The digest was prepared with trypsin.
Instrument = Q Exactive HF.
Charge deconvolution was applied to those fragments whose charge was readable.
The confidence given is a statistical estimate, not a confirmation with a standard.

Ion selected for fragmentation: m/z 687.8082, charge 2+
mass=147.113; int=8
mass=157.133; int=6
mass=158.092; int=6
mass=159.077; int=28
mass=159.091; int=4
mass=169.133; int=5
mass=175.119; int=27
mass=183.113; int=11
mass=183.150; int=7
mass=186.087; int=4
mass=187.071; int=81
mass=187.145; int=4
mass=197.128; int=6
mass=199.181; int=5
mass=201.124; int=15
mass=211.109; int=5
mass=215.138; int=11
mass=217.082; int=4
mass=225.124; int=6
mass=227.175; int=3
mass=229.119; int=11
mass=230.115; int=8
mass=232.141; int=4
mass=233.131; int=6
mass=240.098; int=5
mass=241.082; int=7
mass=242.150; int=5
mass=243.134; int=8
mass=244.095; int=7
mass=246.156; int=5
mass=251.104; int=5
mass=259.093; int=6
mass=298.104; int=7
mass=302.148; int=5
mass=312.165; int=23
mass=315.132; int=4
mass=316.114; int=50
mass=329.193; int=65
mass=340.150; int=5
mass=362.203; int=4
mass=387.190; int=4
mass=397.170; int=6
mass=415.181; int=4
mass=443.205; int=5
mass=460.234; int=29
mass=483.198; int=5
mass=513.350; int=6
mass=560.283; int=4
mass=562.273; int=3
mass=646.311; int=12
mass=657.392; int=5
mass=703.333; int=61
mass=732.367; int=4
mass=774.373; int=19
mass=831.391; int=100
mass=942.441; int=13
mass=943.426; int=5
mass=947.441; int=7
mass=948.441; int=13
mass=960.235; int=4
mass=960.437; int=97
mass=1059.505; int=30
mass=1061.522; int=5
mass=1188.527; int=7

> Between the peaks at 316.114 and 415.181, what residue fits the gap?
A residue mass of 99.068, that of valine (V), matches the observed gap of 99.067.

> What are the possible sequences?
GEEVEGAGWMPGR - 0.99

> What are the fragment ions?
158.092 y1-NH3 | 159.077 a2 | 159.091 immonium W | 175.119 y1 | 186.087 internal GAG | 187.071 b2 | 201.124 internal EV-CO | 211.109 internal EV-H2O | 229.119 internal EV | 232.141 y2 | 241.082 internal EE-H2O | 259.093 internal EE | 298.104 b3-H2O | 312.165 y3-NH3 | 315.132 internal EGAG | 316.114 b3 | 329.193 y3 | 387.190 a4 | 397.170 b4-H2O | 415.181 b4 | 443.205 y4-NH3 | 460.234 y4 | 646.311 y5 | 703.333 y6 | 774.373 y7 | 831.391 y8 | 960.437 y9 | 1059.505 y10

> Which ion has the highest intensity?
The ion y8 accounts for m/z 831.391: the last 8 residues (GAGWMPGR), charge 1+.

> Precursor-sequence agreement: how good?
m/z (calc) = 687.8090; error = -1.1 ppm.

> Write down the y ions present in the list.
y1, y2, y3, y4, y5, y6, y7, y8, y9 and y10.